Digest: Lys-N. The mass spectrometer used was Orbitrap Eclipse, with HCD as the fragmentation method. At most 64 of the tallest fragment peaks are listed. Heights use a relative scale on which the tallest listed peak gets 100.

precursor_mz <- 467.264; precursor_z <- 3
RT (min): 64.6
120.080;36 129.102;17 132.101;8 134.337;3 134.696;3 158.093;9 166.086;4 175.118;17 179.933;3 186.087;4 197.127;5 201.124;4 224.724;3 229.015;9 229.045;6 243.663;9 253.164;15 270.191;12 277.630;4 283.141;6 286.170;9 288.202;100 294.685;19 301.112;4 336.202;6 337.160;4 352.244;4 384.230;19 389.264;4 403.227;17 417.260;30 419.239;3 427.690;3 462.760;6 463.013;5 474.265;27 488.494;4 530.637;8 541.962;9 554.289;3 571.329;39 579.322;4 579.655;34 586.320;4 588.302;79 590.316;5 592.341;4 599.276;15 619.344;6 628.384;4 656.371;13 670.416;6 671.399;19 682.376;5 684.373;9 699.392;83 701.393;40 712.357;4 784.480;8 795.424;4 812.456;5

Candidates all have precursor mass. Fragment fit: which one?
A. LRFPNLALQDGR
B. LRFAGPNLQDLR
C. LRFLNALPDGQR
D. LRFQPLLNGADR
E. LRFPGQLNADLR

Pick E, LRFPGQLNADLR. In terms of matched b and y ions, the counts are 4 for A, 5 for B, 3 for C, 3 for D and 11 for E.

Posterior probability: 99%
Annotated peaks: 120.08 = Imm-F, 158.09 = y1-NH3, 175.12 = y1, 186.09 = int(GQ), 253.16 = b2-NH3, 270.19 = b2, 283.14 = int(PGQ), 286.17 = b5++, 288.20 = y2, 301.11 = int(NAD), 389.26 = a3, 403.23 = y3, 417.26 = b3, 474.27 = y4, 571.33 = b5, 588.30 = y5, 671.40 = a6, 684.37 = y6-NH3, 699.39 = b6, 701.39 = y6